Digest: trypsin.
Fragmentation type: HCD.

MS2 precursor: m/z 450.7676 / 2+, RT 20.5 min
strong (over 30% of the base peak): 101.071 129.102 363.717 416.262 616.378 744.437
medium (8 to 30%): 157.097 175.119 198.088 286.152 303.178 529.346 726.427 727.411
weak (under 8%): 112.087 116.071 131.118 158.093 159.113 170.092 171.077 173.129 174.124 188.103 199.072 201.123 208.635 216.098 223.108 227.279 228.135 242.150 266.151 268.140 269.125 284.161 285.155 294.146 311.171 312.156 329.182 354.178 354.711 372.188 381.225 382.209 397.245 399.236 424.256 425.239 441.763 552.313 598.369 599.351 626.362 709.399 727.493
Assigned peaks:
- 101.07: imm(Q)
- 112.09: imm(R-NH3)
- 129.10: a(2)
- 157.10: b(2)
- 158.09: y(1)-NH3
- 173.13: internal-SI-CO
- 175.12: y(1)
- 188.10: internal-QS-CO
- 198.09: internal-QS-H2O
- 201.12: internal-SI
- 216.10: internal-QS
- 228.14: internal-VQ
- 242.15: internal-LQ
- 285.16: b(3)
- 286.15: y(2)-NH3
- 303.18: y(2)
- 311.17: internal-QSI-H2O
- 329.18: internal-QSI
- 354.18: b(4)-H2O
- 363.72: y(6)-H2O(2+)
- 372.19: b(4)
- 399.24: y(3)-NH3
- 416.26: y(3)
- 441.76: precursor-H2O(2+)
- 529.35: y(4)
- 598.37: y(5)-H2O
- 599.35: y(5)-NH3
- 616.38: y(5)
- 727.41: y(6)-NH3
- 744.44: y(6)
Interpretation: GVQSILQR
Chance of being right: 50%
Also possible: GVQSLLQR, 50%
The I/L forms fit the peaks equally well.